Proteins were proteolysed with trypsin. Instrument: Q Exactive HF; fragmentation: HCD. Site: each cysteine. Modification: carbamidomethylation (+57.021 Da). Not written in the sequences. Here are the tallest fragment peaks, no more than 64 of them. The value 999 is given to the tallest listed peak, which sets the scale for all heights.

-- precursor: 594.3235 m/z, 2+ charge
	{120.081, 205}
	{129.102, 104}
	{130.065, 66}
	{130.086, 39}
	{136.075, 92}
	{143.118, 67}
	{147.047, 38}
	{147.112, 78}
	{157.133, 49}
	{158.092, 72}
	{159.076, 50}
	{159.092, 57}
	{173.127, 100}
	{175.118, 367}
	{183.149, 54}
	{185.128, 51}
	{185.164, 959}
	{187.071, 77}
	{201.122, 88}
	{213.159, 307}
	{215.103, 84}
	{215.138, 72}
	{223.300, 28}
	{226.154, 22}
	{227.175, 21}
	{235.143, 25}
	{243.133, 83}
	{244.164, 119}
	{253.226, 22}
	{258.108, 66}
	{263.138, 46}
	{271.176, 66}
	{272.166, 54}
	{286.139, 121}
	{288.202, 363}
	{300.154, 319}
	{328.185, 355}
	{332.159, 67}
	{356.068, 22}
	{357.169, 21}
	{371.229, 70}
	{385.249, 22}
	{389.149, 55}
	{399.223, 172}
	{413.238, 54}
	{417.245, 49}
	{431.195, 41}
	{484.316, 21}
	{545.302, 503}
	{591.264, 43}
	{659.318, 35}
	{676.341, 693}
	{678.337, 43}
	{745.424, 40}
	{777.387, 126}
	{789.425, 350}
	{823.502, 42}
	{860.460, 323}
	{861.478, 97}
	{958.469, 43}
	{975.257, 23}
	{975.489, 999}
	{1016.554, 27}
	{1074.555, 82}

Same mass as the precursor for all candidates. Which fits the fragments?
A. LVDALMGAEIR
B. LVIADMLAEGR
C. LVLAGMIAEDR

A, which is LVDALMGAEIR. Matched b and y ions per candidate: 12 for A, 6 for B and 4 for C.

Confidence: high, 99%
Explained peaks: int. AL-CO 157.133; y1-NH3 158.092; int. DA-CO 159.076; y1 175.118; int. AL 185.128; a2 185.164; int. DA 187.071; b2 213.159; int. VD 215.103; int. EI-CO 215.138; int. EI 243.133; int. GAE 258.108; y2-NH3 271.176; int. VDA 286.139; y2 288.202; int. DAL 300.154; b3 328.185; a4 371.229; int. MGAE 389.149; b4 399.223; y3 417.245; int. DALM 431.195; y5 545.302; y6-NH3 659.318; y6 676.341; y7 789.425; y8 860.460; y9-NH3 958.469; y9 975.489; y10 1074.555